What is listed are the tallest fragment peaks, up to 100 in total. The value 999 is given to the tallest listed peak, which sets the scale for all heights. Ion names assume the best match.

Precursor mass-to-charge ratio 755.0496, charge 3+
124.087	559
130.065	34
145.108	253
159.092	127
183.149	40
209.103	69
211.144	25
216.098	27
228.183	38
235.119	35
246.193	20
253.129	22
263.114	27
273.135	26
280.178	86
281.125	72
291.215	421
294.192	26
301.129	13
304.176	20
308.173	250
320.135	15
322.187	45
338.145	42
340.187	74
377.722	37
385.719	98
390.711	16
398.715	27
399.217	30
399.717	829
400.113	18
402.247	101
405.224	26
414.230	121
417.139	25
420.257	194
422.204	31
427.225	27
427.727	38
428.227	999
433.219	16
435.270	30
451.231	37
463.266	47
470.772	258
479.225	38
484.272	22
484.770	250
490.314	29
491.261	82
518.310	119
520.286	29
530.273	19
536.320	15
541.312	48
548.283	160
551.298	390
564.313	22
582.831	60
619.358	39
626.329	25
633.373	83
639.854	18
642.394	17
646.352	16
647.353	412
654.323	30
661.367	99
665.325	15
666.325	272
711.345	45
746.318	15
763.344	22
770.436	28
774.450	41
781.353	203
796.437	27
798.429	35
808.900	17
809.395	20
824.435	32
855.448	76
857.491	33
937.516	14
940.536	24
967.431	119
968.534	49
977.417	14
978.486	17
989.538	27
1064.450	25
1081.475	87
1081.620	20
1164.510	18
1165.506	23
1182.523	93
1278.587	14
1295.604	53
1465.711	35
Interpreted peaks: 291.215 is y1; 420.257 is y2; 551.298 is y3; 666.325 is y4; 781.353 is y5; 967.431 is y6; 1081.475 is y7; 1182.523 is y8; 1295.604 is y9; 1465.711 is y11; 978.486 is y15(2+); 308.173 is b1; 405.224 is b2; 518.310 is b3; 661.367 is b4; 798.429 is b5; 399.717 is b5(2+); 855.448 is b6; 428.227 is b6(2+); 968.534 is b7; 484.770 is b7(2+); 1081.620 is b8; 541.312 is b8(2+); 402.247 is y2-18; 763.344 is y5-18; 1064.450 is y7-17; 1164.510 is y8-18; 1165.506 is y8-17; 1278.587 is y9-17; 390.711 is b5-18(2+); 582.831 is b9-18(2+); 639.854 is b10-18(2+); 280.178 is a1; 490.314 is a3; 633.373 is a4; 770.436 is a5; 940.536 is a7; 183.149 is int(PI-28); 211.144 is int(PI); 216.098 is int(TN); 253.129 is int(E(me)H-28); 263.114 is int(E(me)H-18); 273.135 is int(NW-28); 281.125 is int(E(me)H); 301.129 is int(NW); 320.135 is int(E(me)HG-18); 338.145 is int(E(me)HG); 417.139 is int(WDD); 451.231 is int(IE(me)HG); 491.261 is int(PIE(me)H); 548.283 is int(PIE(me)HG); 159.092 is Imm-W; 145.108 is cleaved tag
Interpretation: (itraq4)-YPIE(me)HGIITNWDDMEK(itraq4) [50%]
Neutral mass: 2262.127 Da

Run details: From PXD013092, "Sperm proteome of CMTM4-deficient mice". The sample is from Mus musculus. Experimental condition: material: sperm; itraq mix: Cmtm4 knockout and wild type. The sample was digested using trypsin. The peptides were measured on Q Exactive.